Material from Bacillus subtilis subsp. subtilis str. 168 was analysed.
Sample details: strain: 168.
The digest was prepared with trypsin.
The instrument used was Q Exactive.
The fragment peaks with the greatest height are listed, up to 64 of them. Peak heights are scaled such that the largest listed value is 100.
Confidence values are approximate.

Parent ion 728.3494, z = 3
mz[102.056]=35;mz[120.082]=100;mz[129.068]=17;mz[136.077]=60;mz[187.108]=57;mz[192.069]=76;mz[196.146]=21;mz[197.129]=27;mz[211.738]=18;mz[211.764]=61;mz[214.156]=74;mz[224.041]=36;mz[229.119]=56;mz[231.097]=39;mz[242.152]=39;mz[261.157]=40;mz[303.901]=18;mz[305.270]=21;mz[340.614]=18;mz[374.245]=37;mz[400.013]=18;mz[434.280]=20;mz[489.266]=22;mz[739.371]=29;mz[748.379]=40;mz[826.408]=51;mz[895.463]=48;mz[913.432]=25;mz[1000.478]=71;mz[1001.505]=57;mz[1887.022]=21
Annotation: y7 (913.432) | b2 +LF (261.157) | E immonium (102.056) | F immonium (120.082) | Y immonium (136.077)
ID: LFTSEDPFYIGYTYQPNK
Estimated probability: 0.60
Close rivals: other (0.40)